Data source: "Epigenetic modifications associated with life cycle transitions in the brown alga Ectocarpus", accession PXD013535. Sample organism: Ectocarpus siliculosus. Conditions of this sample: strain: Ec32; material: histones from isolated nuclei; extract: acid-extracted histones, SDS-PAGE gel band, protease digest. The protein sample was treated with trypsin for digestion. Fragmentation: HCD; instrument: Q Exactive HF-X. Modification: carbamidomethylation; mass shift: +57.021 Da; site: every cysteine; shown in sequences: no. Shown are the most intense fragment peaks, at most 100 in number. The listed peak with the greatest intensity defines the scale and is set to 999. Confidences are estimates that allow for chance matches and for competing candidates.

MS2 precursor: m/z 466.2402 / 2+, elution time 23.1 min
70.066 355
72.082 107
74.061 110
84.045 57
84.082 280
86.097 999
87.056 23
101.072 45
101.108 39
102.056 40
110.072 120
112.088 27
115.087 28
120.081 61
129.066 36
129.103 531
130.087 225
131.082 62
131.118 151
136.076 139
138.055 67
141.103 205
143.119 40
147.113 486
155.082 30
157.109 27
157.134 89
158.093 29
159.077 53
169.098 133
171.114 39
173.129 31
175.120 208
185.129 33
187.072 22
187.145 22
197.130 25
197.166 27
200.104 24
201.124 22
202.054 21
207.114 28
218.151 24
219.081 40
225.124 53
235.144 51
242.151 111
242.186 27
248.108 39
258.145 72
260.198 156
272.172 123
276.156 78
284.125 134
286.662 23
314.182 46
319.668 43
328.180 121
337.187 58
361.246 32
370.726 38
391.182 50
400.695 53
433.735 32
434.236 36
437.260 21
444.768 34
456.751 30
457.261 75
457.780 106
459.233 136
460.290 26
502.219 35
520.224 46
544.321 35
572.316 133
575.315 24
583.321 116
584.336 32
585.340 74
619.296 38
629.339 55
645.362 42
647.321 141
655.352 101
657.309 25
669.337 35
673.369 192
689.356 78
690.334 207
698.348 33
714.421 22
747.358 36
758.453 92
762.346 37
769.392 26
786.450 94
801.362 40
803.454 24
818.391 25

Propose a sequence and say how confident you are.
IQAVEDEK, probability 0.99

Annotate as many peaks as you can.
- 72.082: immonium V
- 84.045: immonium E-H2O
- 84.082: immonium K-NH3
- 86.097: immonium L/I
- 101.072: immonium Q
- 101.108: immonium K
- 102.056: immonium E
- 129.103: y(1)-H2O
- 130.087: y(1)-NH3
- 147.113: y(1)
- 225.124: b(2)-NH3
- 242.151: b(2)
- 258.145: y(2)-H2O
- 276.156: y(2)
- 391.182: y(3)
- 400.695: y(7)-H2O++
- 502.219: y(4)-H2O
- 520.224: y(4)
- 619.296: y(5)
- 690.334: y(6)
- 801.362: y(7)-NH3
- 818.391: y(7)
Another precursor seems to contribute: RSTNLTLK [z=2] - y(2) 260.198, y(3) 361.246, b(4) 459.233, b(5) 572.316, b(6) 673.369, b(7) 786.450